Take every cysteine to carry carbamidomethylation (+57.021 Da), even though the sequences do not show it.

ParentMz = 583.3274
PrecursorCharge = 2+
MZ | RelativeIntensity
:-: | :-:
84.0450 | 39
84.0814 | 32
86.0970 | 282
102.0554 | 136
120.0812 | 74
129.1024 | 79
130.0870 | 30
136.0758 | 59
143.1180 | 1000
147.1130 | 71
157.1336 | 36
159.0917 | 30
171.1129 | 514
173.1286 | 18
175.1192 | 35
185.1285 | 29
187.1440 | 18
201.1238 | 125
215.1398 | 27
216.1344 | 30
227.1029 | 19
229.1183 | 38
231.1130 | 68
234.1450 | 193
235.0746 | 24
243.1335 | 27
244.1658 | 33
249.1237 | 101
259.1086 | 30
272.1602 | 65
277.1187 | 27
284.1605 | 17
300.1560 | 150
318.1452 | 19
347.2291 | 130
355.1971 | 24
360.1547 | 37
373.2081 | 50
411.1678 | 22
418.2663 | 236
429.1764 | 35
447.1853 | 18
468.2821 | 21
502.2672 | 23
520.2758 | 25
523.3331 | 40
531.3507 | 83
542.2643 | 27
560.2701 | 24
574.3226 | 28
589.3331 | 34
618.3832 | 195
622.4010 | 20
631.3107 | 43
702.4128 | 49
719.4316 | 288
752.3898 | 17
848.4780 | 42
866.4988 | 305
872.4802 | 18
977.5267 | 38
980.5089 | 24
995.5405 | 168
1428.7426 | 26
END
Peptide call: GLEFTSIALSK
Reliability: almost certain, 99%
Modifications: none
Bonds covered: 9 of 10
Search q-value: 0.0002
Peak identities: 147.1130 is y1, 234.1450 is y2, 347.2291 is y3, 418.2663 is y4, 531.3507 is y5, 618.3832 is y6, 719.4316 is y7, 866.4988 is y8, 995.5405 is y9, 171.1129 is b2, 300.1560 is b3, 129.1024 is y1-H2O, 130.0870 is y1-NH3, 216.1344 is y2-H2O, 977.5267 is y9-H2O, 143.1180 is a2, 272.1602 is a3, 574.3226 is precursor-H2O^2+, 157.1336 is int. IA-CO, 173.1286 is int. SI-CO, 185.1285 is int. IA, 201.1238 is int. SI, 215.1398 is int. LE-CO, 231.1130 is int. FT-H2O, 243.1335 is int. LE, 249.1237 is int. FT, 259.1086 is int. EF-H2O, 277.1187 is int. EF, 373.2081 is int. TSIA, 84.0450 is Imm-E-H2O, 84.0814 is Imm-K-NH3, 86.0970 is Imm-L/I, 102.0554 is Imm-E, 120.0812 is Imm-F

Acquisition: The sample originates from Verticillium dahliae JR2. Recorded for this sample: strain: JR2; material: mycelium; medium: simulated xylem medium; time: 2 days; extract: GFP pull-down eluate. Digestion: trypsin. Instrument for these spectra: Q Exactive HF. Charge deconvolution was applied to those fragments whose charge was readable.